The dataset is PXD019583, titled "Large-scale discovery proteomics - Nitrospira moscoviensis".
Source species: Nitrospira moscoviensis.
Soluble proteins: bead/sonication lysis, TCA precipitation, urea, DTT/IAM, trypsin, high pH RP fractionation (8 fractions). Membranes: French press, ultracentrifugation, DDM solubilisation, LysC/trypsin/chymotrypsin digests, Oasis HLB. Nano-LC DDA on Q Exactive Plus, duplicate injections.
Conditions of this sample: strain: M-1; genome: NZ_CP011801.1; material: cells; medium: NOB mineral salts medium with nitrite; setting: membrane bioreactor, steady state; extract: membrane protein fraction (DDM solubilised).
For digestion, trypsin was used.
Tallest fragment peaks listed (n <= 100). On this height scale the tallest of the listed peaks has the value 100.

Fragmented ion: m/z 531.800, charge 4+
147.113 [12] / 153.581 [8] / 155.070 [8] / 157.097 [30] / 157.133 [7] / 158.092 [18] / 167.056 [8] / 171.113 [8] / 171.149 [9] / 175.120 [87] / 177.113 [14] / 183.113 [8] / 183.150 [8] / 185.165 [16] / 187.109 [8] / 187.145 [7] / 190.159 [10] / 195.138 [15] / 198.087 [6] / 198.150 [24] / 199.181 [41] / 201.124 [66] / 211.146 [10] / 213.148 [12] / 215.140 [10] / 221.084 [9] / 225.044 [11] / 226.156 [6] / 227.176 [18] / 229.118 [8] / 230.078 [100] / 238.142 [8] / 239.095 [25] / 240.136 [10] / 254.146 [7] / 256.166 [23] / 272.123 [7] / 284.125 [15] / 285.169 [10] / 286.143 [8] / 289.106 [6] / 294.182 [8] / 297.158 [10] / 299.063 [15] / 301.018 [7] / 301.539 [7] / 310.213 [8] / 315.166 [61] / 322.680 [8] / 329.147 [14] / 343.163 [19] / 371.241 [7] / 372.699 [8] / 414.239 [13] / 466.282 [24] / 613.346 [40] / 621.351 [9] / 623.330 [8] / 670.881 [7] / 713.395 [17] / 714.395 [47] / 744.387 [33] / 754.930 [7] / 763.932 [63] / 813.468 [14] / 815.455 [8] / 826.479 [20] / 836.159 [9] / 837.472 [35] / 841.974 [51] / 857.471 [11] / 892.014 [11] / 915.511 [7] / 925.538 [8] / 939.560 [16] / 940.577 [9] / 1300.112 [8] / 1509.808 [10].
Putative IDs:
- GGDIVGVVSVRDLLMFYKR (99%)
PTMs: none; Monoisotopic mass: 2123.1561 Da; Explained intensity: 47%; From protein: CBS domain-containing protein (NITMOv2_1735, A0A0K2GB32); Location: 107-125; Taxon: Nitrospira moscoviensis
Labelled peaks: 175.120 (y1 +R) | 466.282 (y3 +YK) | 613.346 (y4 +F) | 744.387 (y5 +M) | 372.699 (y5++) | 857.471 (y6 +L) | 621.351 (y9++ +RDL) | 670.881 (y10++ +V) | 714.395 (y11++ +S) | 763.932 (y12++ +V) | 813.468 (y13++ +V) | 841.974 (y14++ +G) | 230.078 (b3 +GGD) | 343.163 (b4 +I) | 158.092 (y1-NH3) | 1509.808 (y12-NH3) | 754.930 (y12-H2O++) | 315.166 (a4) | 256.166 (internal VGV) | 286.143 (internal GDI)